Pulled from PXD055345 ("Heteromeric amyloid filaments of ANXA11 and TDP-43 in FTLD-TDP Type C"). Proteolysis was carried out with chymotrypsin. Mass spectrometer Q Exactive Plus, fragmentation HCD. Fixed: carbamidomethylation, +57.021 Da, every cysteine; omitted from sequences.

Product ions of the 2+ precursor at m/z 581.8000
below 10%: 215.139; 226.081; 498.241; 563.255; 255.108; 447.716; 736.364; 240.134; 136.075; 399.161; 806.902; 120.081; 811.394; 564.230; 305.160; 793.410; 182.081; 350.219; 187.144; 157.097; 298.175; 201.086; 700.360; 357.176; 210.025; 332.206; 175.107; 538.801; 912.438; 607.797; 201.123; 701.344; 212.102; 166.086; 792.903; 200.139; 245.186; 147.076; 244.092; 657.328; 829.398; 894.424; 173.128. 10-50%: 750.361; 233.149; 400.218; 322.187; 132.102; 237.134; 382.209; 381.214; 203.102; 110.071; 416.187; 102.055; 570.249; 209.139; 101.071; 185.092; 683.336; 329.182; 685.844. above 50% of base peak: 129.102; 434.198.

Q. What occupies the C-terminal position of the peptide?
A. L/I, leucine or isoleucine.

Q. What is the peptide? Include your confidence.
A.
* ENTKDLQTTL: very high, 99%

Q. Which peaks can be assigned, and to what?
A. Imm-Q 101.071; a1 102.055; y1 132.102; y2-18 215.139; b2-18 226.081; y2 233.149; b2 244.092; b5-18 570.249; b6-18 683.336; b6 701.344; b7-18 811.394; b7 829.398; b8-18 912.438

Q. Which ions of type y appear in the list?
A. y1 and y2.